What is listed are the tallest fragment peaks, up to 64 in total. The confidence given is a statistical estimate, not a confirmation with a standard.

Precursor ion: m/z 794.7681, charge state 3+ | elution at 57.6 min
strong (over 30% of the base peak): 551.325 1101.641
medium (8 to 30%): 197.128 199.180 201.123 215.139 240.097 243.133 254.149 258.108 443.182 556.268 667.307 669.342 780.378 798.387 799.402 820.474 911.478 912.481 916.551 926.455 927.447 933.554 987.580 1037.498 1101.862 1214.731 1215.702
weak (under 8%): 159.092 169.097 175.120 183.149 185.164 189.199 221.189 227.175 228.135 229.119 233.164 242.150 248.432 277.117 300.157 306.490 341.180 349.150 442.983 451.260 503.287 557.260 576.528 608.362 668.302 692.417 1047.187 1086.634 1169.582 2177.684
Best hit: ELPSEELLEQLPALQQLLYR - very strong
Chemical formula: C108H176N26O34
Matched intensity: 56%
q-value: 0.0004
Explained peaks: int PA 169.097, y1 175.120, int LL-CO 199.180, a2 215.139, int LL 227.175, int EQ-H2O 240.097, int QL 242.150, b2 243.133, int EQ 258.108, y3 451.260, y9 2+ 551.325, b5 556.268, y5 692.417, b7-H2O 780.378, b7 798.387, y6 820.474, b8 911.478, b8 M+1 912.481, y7 933.554, y8-NH3 987.580, y9 1101.641, y10 1214.731

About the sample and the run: This sample is of Nicotiana benthamiana origin. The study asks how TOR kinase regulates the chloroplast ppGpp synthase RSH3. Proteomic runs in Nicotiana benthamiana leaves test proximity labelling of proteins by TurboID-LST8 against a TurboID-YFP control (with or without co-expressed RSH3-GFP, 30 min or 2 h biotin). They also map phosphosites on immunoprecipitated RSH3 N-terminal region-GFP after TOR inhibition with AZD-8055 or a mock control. Recorded for this sample: material: leaf; treatment: biotin labelling; time: 2 h; extract: streptavidin enrichment of biotinylated proteins. The protease used was trypsin. Instrument used: Q Exactive. Fragmentation used: HCD.